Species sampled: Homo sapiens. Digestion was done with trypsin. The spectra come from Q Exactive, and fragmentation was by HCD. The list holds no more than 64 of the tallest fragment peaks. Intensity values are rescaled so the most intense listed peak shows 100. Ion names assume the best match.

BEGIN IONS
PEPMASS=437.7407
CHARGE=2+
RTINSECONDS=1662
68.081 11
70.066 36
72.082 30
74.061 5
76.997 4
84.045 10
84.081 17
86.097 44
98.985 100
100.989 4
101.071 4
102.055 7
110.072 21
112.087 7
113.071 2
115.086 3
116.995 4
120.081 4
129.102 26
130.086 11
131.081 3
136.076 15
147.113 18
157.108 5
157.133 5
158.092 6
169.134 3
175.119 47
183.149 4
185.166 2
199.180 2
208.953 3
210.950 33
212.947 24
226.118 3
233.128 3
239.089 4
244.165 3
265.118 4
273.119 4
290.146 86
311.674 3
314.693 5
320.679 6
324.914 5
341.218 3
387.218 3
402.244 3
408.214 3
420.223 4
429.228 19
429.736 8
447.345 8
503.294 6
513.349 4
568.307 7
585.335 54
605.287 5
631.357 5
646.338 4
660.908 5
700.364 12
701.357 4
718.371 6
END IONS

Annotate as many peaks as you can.
* 175.119 = y1+
* 290.146 = y2+
* 605.287 = y5+
* 718.371 = y6+
* 585.335 = b5+
* 700.364 = b6+
* 157.108 = y1-H2O+
* 158.092 = y1-NH3+
* 273.119 = y2-NH3+
* 568.307 = b5-NH3+
* 429.228 = precursor-NH3++
* 86.097 = imm. L/I
* 112.087 = imm. R-NH3

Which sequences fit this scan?
RLLSDDR
Conf.: 95%
Alternatives: none close

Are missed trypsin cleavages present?
missed=1; after R1.

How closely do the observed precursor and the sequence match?
m/z calculated: 437.7407. Resulting error: 0.0 ppm.